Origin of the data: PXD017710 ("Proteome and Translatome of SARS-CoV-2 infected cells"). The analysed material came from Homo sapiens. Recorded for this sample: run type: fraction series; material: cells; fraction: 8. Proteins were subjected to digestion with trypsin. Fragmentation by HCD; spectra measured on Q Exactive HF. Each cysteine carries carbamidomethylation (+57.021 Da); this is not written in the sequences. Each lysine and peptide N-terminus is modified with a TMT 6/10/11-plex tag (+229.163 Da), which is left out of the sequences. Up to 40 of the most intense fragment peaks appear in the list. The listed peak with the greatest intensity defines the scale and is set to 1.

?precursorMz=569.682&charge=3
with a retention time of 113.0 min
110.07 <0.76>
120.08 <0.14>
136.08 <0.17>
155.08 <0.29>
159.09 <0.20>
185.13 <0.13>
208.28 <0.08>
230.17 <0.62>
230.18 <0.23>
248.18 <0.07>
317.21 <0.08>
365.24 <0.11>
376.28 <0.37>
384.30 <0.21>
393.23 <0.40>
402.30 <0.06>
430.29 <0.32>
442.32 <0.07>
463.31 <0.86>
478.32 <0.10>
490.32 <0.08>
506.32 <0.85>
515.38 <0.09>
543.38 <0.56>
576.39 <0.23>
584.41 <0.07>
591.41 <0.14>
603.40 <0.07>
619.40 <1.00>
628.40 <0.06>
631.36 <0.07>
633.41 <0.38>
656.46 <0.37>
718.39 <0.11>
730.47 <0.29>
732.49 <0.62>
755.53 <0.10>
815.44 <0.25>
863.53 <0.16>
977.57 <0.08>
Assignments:
136.08	imm. Y
155.08	internal-PG
230.17	intact tag
317.21	y4++
365.24	a1
376.28	y1
393.23	b1
463.31	y2
478.32	a2
506.32	b2
576.39	y3
591.41	a3
619.40	b3
633.41	y4
730.47	y5
732.49	b4
863.53	b5
977.57	b6
Proposed peptides:
- YLIIMNPGISK (prob. 0.99)
Mods: only the fixed ones; Calculated monoisotopic mass: 1706.0206 Da; Explained intensity: 62%; Bond coverage: 10 of 10; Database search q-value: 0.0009; Precursor neutral mass: 1706.024 Da; Order not shown by the fragments: none